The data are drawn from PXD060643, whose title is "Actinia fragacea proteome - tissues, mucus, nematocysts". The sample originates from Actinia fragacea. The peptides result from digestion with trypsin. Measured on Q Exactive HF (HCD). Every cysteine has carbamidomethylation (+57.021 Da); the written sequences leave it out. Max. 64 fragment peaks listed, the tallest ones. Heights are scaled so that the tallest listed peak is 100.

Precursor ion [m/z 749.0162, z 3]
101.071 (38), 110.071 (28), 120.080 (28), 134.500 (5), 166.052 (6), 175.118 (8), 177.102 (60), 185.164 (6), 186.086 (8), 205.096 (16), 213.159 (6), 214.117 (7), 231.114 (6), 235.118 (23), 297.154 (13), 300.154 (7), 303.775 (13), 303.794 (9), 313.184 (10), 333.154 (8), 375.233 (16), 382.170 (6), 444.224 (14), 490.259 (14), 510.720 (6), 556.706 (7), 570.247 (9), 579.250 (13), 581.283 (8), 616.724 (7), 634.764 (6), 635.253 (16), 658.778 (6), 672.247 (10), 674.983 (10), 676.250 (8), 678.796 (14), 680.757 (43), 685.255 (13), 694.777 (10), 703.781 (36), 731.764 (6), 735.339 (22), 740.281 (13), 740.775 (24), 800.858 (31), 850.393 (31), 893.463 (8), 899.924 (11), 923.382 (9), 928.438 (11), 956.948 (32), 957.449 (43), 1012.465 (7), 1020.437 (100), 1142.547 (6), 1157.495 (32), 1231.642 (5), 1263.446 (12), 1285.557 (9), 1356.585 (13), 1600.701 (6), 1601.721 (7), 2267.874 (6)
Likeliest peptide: GFQGGVVMLAQHPSCADDISR
P(correct): 0.99
Error: -6.6 ppm
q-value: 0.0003
Protein match: Golgi apparatus protein 1-like isoform X1 (LOC116292546, A0A6P8HIS0)
Residues: 88-108
Order not fixed by the main ion series: G1-F2, S14-D17, I19-S20
Annotated peaks: immonium Q (101.071), immonium H (110.071), immonium F (120.080), y1 (175.118), a2 (177.102), int(QG) (186.086), b2 (205.096), int(GGV) (214.117), int(VM) (231.114), int(HP) (235.118), int(LAQ) (313.184), b3 (333.154), y3 (375.233), int(MLAQ) (444.224), y4 (490.259), y9^2 (510.720), y10-18^2 (570.247), y10^2 (579.250), y11-17^2 (634.764), y12^2 (678.796), y13^2 (735.339), y14^2 (800.858), y15^2 (850.393), y16^2 (899.924), y8 (923.382), y17^2 (928.438), y18^2 (956.948), y18^2 M+1 (957.449), y19-17^2 (1012.465), y9 (1020.437), y10 (1157.495), y11 (1285.557), y12 (1356.585), y14 (1600.701)